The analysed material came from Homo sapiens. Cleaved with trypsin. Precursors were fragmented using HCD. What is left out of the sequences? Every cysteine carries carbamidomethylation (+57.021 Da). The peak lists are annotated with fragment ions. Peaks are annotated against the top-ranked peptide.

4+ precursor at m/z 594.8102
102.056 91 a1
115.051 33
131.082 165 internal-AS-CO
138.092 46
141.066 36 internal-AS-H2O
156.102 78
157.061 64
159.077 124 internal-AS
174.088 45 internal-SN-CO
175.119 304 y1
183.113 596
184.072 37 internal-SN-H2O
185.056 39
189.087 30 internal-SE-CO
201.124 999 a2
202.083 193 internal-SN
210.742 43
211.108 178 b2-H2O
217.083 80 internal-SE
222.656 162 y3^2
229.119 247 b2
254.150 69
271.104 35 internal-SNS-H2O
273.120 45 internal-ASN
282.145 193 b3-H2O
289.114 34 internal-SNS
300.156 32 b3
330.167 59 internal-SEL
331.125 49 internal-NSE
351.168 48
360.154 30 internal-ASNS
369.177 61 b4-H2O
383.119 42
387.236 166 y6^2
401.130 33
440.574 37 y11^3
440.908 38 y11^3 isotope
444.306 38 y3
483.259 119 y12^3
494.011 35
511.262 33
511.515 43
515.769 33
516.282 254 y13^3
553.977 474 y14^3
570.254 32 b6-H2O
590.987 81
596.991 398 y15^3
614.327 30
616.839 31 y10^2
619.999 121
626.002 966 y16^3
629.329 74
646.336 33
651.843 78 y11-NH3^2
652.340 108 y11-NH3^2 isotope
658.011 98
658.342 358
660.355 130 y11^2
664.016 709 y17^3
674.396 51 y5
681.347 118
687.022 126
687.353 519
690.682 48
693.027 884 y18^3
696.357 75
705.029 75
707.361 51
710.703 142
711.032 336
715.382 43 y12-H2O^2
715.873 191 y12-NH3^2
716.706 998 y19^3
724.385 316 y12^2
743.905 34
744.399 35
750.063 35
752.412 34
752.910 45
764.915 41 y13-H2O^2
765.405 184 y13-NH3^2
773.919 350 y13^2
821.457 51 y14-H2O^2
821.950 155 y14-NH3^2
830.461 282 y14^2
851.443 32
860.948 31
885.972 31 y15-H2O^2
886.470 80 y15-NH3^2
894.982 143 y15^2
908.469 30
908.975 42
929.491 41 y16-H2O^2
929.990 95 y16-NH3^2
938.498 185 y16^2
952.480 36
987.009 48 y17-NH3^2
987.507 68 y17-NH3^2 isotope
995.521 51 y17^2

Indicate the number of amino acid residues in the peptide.
It has 21 residues.

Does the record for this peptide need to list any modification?
No, there is none to report.

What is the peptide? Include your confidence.
EVASNSELVQSSRSEVTELRR [0.99]

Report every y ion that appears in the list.
y1, y3, y5, y6, y10, y11, y12, y13, y14, y15, y16, y17, y18 and y19.

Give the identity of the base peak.
The m/z 201.124 peak is a2, meaning the first 2 residues (EV), charge 1+, minus CO.

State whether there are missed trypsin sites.
The count is 2, after R13 and R20.

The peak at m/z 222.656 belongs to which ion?
The peak at m/z 222.656 belongs to y3^2, i.e. the last 3 residues (LRR), charge 2+.